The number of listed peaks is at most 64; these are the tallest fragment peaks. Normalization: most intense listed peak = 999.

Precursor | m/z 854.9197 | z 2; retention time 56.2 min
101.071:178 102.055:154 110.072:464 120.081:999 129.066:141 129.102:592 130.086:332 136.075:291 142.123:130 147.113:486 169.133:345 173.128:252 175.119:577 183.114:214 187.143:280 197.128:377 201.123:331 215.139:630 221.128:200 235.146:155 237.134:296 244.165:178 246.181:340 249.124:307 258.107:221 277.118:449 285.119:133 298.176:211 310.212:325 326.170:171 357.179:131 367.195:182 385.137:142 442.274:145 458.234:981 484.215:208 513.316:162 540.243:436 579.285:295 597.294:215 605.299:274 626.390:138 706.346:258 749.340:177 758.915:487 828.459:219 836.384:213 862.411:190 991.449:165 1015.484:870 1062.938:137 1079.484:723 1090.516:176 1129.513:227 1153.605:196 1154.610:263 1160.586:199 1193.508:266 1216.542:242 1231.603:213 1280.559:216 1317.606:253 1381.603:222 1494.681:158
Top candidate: LTITSNPEM(+15.99)TFPGER
Confidence: 99%
Formula: C73H117N19O26S | Calculated monoisotopic mass: 1707.8138 Da | Explained intensity: 42% | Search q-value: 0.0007 | Organism: Homo sapiens | Order not shown by the fragments: L1-T2, P7-M9, P12-E14
Peaks accounted for: imm(E) 102.06, imm(F) 120.08, y1 175.12, a2 187.14, b2-H2O 197.13, b2 215.14, b3-H2O 310.21, y4 458.23, y9^2 540.24, y5 605.30, y6 706.35, y9-CH4SO 1015.48, y9 1079.48, y10 1193.51, y11 1280.56, y12-CH4SO 1317.61, y12 1381.60, y13 1494.68

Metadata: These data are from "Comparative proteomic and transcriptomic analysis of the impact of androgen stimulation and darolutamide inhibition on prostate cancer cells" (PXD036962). Species: Homo sapiens. Androgen-sensitive VCaP prostate cancer cells were stimulated with the synthetic androgen R1881 and treated with the AR antagonist darolutamide, and profiled by label-free proteomics at two time points. The study compares protein responses with transcript responses to androgen stimulation and AR inhibition. Experimental condition: strain: VCaP; material: prostate cancer cell line. The proteins were cleaved with trypsin. For these measurements the instrument was Q Exactive Plus and fragmentation was done by HCD.